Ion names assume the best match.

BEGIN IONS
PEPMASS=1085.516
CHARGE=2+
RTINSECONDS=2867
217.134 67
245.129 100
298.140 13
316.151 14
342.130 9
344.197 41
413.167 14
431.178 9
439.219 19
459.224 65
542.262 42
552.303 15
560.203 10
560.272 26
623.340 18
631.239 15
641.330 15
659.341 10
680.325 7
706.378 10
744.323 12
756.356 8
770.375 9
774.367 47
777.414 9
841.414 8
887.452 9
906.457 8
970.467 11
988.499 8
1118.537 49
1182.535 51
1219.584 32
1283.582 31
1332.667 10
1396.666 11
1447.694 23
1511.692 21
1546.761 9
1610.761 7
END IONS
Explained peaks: a2 217.134, b2 245.129, int(VDT-H2O) 298.140, int(VDT) 316.151, int(PDE) 342.130, b3 344.197, int(PDEA) 413.167, int(DTVD) 431.178, y3 439.219, b4 459.224, b5-H2O 542.262, y4 552.303, int(PDEAM[+15.9949]) 560.203, b5 560.272, y5 623.340, int(PDEAM[+15.9949]A) 631.239, b6-H2O 641.330, b6 659.341, y6-CH4SO 706.378, y13²⁺ 756.356, y6 770.375, b7 774.367, y7-CH4SO 777.414, y7 841.414, b8 887.452, y8-CH4SO 906.457, b9 988.499, y10-CH4SO 1118.537, y10 1182.535, y11-CH4SO 1219.584, y11 1283.582, y12-CH4SO 1332.667, y12 1396.666, y13-CH4SO 1447.694, y13 1511.692, y14-CH4SO 1546.761, y14 1610.761
Proposed sequence: PFVDTVDITPDEAM[+15.9949]ALYEK
Match confidence: 0.99
Other possibilities: none in contention
Elemental formula: C97H148N20O34S | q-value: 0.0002

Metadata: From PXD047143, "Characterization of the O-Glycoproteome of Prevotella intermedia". The sample was obtained from Prevotella intermedia ATCC 25611 = DSM 20706. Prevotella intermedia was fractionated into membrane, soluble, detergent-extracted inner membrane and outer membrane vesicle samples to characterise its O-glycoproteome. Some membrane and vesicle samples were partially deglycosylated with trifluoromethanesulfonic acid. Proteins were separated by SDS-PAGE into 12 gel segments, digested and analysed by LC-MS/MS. Proteolysis was carried out with trypsin. These are HCD spectra acquired on Orbitrap Fusion Lumos.